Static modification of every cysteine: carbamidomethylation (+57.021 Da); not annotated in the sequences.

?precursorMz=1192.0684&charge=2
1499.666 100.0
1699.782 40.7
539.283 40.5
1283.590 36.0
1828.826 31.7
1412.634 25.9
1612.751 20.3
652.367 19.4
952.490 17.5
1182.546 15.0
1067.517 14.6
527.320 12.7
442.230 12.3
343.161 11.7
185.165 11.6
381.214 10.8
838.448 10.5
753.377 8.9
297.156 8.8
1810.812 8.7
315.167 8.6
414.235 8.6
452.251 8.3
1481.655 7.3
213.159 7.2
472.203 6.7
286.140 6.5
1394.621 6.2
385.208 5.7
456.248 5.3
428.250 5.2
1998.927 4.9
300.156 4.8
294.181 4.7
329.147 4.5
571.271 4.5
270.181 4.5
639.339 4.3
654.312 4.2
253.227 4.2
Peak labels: 1499.666: y13; 1699.782: y15; 539.283: y5; 1283.590: y11; 1828.826: y16; 1412.634: y12; 1612.751: y14; 652.367: y6; 952.490: y8; 1182.546: y10; 1067.517: y9; 442.230: b5; 343.161: internal IGDG; 185.165: a2; 381.214: y3; 838.448: y7; 753.377: b8-H2O; 1810.812: y16-H2O; 414.235: a5; 452.251: y4; 1481.655: y13-H2O; 213.159: b2; 286.140: internal IGD; 1394.621: y12-H2O; 385.208: b4; 1998.927: y18; 300.156: internal GIE; 294.181: y2; 270.181: b3
Leading candidate: VIGDGIESISETDDNWLSASFK (very strong)
PTMs: none | Elemental formula: C104H159N25O39 | Intensity explained: 88% | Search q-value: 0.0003 | Species: Saccharomyces cerevisiae | Measured neutral mass: 2382.122 Da | Order not shown by the fragments: V1-I2, F21-K22

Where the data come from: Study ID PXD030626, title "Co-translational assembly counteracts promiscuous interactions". Sample origin: Saccharomyces cerevisiae. The proteins underwent trypsin digestion. Spectra from Orbitrap Fusion Lumos. The peak lists were processed by MaxQuant, which moves fragments of known charge to their 1+ m/z.